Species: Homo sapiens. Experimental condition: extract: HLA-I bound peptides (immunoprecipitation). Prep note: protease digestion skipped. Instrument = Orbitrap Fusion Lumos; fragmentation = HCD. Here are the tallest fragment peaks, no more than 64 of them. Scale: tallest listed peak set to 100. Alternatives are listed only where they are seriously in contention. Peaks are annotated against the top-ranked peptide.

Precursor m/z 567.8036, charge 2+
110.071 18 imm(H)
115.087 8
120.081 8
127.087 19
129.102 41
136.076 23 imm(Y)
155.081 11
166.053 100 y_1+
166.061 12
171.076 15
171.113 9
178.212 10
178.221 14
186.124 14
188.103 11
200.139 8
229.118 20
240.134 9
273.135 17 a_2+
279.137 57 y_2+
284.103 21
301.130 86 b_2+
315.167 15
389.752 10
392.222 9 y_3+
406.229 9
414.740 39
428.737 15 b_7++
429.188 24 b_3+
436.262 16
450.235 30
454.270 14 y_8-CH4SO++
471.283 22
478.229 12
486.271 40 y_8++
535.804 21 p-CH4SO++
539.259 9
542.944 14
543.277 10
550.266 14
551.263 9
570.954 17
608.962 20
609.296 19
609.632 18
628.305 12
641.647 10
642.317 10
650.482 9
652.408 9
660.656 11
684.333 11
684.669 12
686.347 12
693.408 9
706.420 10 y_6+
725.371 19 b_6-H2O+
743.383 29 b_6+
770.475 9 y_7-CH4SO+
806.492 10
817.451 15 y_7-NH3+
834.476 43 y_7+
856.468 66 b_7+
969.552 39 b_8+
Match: YHQKSVLIM(ox)
Chance of being right: 99%
Mods: oxidation on M9; Chemical formula: C51H83N13O14S; Calculated mass: 1133.5903 Da; Bonds covered: 6 of 8; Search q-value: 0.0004; Protein match: Glutamine--fructose-6-phosphate aminotransferase [isomerizing] 1 (GFPT1, Q06210); Protein positions: 553-561; Neutral mass: 1133.593 Da; Order taken from the database: K4-V6